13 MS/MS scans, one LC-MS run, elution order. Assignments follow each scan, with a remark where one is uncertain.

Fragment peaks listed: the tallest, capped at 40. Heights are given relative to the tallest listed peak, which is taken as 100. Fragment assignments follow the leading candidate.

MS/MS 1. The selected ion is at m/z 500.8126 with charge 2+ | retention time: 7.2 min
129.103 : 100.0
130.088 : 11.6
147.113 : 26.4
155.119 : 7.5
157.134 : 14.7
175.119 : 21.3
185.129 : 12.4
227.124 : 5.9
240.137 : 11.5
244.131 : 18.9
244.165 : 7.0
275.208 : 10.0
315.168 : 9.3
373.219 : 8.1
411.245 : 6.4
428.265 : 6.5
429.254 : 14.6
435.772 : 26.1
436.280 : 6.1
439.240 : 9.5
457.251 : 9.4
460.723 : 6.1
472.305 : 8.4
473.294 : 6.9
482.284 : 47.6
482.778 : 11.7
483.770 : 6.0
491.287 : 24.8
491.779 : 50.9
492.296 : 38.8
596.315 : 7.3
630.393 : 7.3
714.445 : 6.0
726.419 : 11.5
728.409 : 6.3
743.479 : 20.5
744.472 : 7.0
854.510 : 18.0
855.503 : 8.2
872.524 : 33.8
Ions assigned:
y1 +K: 147.113
y2 +K: 275.208
y5 +NQL: 630.393
y6 +L: 743.479
y7 +E: 872.524
b6: 726.419
b7 +K: 854.510
y1-H2O: 129.103
y1-NH3: 130.088
y7-NH3: 855.503
b2-H2O: 240.137
parent-NH3++: 492.296
Potential peptides:
1) KELNQLKK - 90%
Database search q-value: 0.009

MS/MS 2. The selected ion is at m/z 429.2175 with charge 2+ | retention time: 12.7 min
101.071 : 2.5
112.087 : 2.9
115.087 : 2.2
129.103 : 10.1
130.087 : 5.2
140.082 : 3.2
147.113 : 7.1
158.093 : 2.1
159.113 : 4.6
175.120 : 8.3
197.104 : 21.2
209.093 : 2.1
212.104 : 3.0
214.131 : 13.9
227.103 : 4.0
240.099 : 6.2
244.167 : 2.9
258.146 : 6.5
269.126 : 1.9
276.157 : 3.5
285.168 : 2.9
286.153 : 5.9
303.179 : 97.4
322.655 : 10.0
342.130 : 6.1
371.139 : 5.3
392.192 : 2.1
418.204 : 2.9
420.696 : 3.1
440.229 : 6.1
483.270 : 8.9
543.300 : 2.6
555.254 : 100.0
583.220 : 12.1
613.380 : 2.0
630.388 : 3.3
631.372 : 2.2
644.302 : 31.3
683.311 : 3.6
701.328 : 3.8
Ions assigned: none made
Potential peptides: no confident match

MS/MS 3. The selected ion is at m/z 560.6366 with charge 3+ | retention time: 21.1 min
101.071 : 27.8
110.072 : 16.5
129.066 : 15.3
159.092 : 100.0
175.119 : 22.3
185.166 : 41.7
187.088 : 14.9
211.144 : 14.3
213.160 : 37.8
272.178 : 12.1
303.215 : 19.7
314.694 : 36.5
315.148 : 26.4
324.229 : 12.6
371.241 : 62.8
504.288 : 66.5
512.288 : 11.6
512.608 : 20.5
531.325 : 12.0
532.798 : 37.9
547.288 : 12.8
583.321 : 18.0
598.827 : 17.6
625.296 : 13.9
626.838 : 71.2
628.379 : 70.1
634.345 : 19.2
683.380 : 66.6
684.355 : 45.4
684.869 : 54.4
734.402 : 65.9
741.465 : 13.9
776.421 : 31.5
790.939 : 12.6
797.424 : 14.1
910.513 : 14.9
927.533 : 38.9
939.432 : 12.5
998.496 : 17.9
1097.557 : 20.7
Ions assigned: none made
Potential peptides: no reliable match

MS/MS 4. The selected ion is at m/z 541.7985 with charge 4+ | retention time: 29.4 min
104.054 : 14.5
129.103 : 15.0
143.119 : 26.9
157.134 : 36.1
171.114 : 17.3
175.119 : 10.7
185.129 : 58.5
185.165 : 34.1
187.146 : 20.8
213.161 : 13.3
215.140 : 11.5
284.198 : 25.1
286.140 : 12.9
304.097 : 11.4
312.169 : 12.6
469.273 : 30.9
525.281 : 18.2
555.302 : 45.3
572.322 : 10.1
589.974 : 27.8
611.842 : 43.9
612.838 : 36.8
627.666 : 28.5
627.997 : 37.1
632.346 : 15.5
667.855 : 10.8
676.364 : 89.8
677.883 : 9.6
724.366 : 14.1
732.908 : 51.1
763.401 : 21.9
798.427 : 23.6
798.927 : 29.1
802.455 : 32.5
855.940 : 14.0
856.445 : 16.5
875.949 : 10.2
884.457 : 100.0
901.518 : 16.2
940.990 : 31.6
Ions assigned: none made
Potential peptides: unassigned

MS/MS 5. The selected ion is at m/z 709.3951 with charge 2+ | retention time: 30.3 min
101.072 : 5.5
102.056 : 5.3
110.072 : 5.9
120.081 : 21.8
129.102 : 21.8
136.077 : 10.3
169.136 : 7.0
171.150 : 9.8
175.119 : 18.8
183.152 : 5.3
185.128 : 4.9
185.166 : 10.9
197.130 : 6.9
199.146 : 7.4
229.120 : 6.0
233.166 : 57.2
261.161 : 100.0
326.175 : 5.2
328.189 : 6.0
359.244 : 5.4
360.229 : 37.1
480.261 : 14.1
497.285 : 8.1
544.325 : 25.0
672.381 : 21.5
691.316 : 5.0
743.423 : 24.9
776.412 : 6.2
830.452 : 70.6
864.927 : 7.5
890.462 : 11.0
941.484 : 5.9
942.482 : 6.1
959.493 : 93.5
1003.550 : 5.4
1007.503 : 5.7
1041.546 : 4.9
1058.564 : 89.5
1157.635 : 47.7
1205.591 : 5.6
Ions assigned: none made
Potential peptides: not identified

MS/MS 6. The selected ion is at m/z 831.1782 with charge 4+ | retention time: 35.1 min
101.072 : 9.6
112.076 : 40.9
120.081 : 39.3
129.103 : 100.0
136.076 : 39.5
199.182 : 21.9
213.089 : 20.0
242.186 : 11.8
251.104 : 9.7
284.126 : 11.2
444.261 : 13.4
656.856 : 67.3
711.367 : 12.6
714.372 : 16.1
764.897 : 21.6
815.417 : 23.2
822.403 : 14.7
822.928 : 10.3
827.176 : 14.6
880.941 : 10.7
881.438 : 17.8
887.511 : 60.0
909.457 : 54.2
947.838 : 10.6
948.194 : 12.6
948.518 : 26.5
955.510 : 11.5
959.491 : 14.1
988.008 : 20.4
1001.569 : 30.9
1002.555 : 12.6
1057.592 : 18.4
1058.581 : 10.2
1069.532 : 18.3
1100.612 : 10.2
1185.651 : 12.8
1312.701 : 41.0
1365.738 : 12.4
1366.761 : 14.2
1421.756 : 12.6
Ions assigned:
y7: 887.511
y7++: 444.261
y8 +N: 1001.569
y9 +V: 1100.612
y11 +PD: 1312.701
y11++: 656.856
y12++ +D: 714.372
y13++ +T: 764.897
y14++ +T: 815.417
y15++ +M: 880.941
y16++ +G: 909.457
y1-H2O: 129.103
DP internal: 213.089
immonium Q: 101.072
immonium F: 120.081
immonium Y: 136.076
y15++ isotope: 881.438
Potential peptides:
1) VLK[Acetyl]PLDTFEQYKGMTTDPDVNPNYIRPK - 55%
2) VLKPLDTFEQYK[Acetyl]GMTTDPDVNPNYIRPK - 30%
The site of the modification is ambiguous.

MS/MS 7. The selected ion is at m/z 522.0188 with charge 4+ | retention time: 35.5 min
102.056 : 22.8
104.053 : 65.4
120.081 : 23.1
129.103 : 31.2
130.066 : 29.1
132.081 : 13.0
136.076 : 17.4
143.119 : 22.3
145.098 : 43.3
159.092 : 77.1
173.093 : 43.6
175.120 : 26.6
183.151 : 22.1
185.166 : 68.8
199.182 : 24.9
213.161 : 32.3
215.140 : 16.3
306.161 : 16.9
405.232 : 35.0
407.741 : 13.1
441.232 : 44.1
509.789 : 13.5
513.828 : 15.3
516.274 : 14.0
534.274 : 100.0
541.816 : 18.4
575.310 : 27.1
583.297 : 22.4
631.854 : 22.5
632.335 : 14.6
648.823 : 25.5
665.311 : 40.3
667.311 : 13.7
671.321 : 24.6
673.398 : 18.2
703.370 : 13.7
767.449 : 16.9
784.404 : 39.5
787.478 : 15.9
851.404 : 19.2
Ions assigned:
y1 +R: 175.120
y2 +M: 306.161
y3 +V: 405.232
y4 +E: 534.274
y5 +M: 665.311
y6 +W: 851.404
b2 +VI: 213.161
a2: 185.166
immonium E: 102.056
immonium M: 104.053
immonium W: 159.092
Potential peptides:
1) VISPHKVSWAEWMEVMR - 90%
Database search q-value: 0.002

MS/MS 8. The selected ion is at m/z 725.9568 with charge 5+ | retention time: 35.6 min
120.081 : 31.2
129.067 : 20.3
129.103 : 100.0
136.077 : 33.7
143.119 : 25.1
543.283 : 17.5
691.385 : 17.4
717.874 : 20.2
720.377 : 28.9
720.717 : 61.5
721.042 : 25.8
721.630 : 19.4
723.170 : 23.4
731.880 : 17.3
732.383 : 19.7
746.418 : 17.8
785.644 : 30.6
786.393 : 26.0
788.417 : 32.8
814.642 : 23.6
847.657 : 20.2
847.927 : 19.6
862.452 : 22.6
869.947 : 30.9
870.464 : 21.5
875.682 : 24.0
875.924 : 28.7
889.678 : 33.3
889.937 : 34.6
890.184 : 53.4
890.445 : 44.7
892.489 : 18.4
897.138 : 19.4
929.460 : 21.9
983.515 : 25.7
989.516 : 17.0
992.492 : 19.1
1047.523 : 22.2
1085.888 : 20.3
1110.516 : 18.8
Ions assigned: none made
Potential peptides: none found

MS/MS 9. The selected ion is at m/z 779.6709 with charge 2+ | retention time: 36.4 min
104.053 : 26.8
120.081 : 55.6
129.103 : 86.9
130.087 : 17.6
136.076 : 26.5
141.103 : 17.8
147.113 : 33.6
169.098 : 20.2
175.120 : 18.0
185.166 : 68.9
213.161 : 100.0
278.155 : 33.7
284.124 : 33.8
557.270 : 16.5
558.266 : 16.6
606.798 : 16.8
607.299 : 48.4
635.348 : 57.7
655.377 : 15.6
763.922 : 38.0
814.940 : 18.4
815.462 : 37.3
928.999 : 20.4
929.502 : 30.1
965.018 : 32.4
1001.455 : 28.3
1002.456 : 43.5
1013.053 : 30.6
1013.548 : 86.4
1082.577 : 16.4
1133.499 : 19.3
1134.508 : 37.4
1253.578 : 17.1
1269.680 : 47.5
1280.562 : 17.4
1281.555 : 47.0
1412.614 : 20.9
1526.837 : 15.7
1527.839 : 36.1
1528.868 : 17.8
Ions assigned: none made
Potential peptides: no confident match

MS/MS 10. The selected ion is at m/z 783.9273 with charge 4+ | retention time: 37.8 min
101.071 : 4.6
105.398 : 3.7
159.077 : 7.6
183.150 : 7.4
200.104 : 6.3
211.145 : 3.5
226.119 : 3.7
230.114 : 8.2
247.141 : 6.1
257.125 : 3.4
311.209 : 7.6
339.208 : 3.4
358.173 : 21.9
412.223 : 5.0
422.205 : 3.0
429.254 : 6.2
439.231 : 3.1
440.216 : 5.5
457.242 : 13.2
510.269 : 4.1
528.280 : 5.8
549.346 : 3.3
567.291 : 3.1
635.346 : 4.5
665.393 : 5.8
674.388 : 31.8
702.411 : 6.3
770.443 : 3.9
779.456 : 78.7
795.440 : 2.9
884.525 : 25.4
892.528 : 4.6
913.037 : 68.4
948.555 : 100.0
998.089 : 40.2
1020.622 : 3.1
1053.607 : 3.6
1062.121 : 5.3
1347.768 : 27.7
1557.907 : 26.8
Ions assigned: none made
Potential peptides: none found

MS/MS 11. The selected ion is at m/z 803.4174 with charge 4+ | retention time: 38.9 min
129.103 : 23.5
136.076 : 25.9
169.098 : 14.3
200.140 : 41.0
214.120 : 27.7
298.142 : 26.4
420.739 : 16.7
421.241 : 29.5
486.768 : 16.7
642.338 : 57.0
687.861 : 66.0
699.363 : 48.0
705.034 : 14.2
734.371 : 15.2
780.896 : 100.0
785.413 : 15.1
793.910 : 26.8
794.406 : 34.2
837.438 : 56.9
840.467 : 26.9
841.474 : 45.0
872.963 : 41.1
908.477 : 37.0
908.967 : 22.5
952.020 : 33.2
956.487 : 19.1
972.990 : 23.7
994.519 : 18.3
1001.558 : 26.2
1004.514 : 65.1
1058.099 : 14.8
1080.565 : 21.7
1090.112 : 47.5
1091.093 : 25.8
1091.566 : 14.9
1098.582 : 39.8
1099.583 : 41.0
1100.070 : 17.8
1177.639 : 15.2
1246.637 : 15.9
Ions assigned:
y9++: 486.768
y12++ +PVD: 642.338
y13++ +N: 699.363
y14++ +Y: 780.896
y15++ +L: 837.438
y16++ +A: 872.963
y17++ +A: 908.477
y18++ +E: 972.990
y20+++ +PA: 705.034
y23+++ +AGL: 785.413
y27+++: 956.487
b10: 1098.582
y24-H2O++: 1246.637
b10-H2O: 1080.565
b11-H2O: 1177.639
b19-NH3++: 1004.514
PA internal: 169.098
PAE internal: 298.142
immonium Y: 136.076
b10 isotope: 1099.583
Potential peptides:
1) ETIDELRAGLPAEAALYNPVDVLGDGK[Acetyl]ADR - 90%
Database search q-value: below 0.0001

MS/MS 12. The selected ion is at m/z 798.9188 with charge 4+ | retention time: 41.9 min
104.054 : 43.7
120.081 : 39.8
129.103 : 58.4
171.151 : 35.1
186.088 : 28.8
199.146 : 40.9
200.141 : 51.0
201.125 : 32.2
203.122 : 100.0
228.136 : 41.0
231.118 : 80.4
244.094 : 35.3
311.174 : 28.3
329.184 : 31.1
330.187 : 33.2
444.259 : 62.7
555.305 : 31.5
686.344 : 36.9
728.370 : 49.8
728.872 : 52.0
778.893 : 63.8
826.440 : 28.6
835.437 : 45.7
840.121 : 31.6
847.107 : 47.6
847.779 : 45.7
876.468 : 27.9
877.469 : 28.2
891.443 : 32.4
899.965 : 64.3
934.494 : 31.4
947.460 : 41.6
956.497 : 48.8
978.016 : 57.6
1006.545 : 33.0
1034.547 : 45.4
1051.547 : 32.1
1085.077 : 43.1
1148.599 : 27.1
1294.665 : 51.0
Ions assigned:
y12++: 728.370
y13++ +T: 778.893
y14++ +L: 835.437
y15++ +E: 899.965
y16++ +L: 956.497
b2 +AN: 186.088
b10: 1051.547
y14-H2O++: 826.440
y15-NH3++: 891.443
VNP internal: 311.174
immonium M: 104.054
y12++ isotope: 728.872
Potential peptides:
1) ANVNPQKEGIMVLELTGDNYEQGLKYLR - 90%
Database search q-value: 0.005

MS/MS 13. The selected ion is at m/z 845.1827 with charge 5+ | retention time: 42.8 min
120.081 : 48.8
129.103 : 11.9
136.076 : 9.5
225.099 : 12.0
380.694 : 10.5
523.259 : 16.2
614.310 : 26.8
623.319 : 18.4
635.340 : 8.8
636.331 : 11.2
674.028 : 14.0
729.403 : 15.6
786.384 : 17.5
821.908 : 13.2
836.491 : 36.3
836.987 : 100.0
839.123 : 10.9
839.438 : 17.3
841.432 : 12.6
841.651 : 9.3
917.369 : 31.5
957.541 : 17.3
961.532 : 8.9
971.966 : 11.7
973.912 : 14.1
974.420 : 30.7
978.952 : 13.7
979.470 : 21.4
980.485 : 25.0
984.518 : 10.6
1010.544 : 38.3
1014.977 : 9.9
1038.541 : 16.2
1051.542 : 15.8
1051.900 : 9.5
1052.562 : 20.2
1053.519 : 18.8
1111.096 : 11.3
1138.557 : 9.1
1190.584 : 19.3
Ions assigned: none made
Potential peptides: no reliable match

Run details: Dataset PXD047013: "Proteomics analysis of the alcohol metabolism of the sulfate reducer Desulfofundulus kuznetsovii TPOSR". Source species: Desulfofundulus sp. TPOSR. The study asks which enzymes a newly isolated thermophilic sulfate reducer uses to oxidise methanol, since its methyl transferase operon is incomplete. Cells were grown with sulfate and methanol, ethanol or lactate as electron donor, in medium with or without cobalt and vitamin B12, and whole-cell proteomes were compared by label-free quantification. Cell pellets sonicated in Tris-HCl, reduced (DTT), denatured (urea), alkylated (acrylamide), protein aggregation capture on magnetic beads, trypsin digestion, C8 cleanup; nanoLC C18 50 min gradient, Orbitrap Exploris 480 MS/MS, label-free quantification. Sample details: strain: TPOSR (DSM 110707); genome: GCF_011393055.1; material: cells; treatment: lactate (20 mM) as electron donor; time: mid-exponential phase. enzyme=trypsin. Fragmentation: HCD; instrument: Orbitrap Exploris 480.